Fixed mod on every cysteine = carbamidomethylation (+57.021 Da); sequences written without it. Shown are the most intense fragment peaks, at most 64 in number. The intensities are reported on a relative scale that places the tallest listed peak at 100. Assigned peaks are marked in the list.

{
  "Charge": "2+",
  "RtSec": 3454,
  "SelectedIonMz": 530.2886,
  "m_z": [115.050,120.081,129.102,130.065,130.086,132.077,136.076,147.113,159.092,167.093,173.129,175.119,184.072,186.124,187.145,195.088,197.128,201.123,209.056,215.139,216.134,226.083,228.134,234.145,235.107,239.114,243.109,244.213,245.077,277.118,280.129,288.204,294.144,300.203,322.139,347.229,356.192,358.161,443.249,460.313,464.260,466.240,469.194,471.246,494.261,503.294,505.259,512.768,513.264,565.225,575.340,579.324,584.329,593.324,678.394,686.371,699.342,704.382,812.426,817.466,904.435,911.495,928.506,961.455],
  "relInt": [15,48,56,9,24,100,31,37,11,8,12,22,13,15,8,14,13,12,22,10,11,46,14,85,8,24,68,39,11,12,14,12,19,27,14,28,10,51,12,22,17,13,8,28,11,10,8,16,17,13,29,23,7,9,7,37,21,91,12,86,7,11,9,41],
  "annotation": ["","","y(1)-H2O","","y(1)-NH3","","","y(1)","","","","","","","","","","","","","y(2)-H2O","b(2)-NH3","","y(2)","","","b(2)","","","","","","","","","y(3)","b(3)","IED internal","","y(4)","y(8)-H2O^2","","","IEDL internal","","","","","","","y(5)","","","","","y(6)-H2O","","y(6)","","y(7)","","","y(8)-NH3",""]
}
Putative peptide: NQIEDLISK
Chance of being right: 99%
Also possible: nothing close
Modifications: none
Theoretical neutral mass: 1058.5608 Da
Bond coverage: 7 of 8
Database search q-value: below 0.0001
Organism: Entamoeba histolytica

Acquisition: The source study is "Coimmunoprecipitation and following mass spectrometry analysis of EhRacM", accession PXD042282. Organism of origin: Entamoeba histolytica HM-1:IMSS. The sample: strain: HM-1:IMSS; material: trophozoites; genotype: HA-EhRacM overexpression; treatment: DSP crosslinking; medium: BIS medium; extract: anti-HA co-immunoprecipitation eluate. The protease here was trypsin. Instrument | Orbitrap Fusion Lumos.